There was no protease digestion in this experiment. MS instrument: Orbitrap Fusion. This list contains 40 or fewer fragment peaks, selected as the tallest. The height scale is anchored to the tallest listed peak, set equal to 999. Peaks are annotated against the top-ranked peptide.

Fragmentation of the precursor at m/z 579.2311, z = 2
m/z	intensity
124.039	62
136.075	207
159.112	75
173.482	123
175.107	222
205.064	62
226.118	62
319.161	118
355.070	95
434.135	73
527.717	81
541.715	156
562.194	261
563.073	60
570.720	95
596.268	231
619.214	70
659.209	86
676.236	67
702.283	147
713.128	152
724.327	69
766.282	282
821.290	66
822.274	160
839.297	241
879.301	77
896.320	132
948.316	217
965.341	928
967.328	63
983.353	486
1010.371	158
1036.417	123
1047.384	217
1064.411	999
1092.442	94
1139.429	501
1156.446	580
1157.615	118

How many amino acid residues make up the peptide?
Peptide length = 12 residues.

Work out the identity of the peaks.
136.075  imm Y
175.107  y2
205.064  b2
319.161  y4
434.135  b4
562.194  b5
570.720  precursor-NH3++
596.268  y7
619.214  b6
659.209  b7-NH3
676.236  b7
724.327  y8
821.290  b8-H2O
822.274  b8-NH3
839.297  b8
879.301  b9-NH3
896.320  b9
965.341  b10-H2O
983.353  b10
1064.411  b11-H2O

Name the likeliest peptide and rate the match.
GM[+15.9949]DNQGGYGSVG
Probability correct: 0.99

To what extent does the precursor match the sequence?
theoretical_mz=579.2300; error=+1.9 ppm.

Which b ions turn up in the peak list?
b2, b4, b5, b6, b7, b8, b9 and b10.

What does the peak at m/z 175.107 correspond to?
mz=175.107; ion=y2; description=the last 2 residues (VG), charge 1+